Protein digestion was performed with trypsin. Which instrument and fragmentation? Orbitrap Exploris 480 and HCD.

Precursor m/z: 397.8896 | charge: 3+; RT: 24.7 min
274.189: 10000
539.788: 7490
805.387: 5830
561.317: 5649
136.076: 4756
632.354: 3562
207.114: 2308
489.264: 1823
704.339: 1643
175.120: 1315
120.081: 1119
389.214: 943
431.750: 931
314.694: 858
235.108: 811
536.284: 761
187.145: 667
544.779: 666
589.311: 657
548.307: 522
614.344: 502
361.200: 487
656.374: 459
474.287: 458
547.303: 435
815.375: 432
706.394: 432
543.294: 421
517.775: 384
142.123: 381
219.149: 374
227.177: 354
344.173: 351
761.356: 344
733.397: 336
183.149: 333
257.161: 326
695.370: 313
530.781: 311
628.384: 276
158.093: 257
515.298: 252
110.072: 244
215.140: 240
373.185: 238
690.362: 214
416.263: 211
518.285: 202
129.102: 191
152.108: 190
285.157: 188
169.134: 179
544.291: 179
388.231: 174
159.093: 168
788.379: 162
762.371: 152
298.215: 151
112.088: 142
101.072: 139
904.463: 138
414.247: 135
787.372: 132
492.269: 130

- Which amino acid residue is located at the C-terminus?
  The residue is arginine (R).

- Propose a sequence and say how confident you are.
    LTDRGLFDVR | 0.99

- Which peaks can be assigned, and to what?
  112.088 Imm-R-NH3, 120.081 Imm-F, 158.093 y1-NH3, 175.120 y1, 187.145 a2, 215.140 b2, 257.161 y2-NH3, 274.189 y2, 373.185 int TDR, 389.214 y3, 431.750 y7(2+), 474.287 int RGLF, 489.264 y8(2+), 515.298 a5, 530.781 y9-H2O(2+), 536.284 y4, 539.788 y9(2+), 543.294 b5, 628.384 a6, 656.374 b6, 706.394 y6

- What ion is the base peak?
  The signal at m/z 274.189 corresponds to y2, namely the last 2 residues (VR), charge 1+.

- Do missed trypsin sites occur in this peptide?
  Yes; the enzyme missed 1, after R4.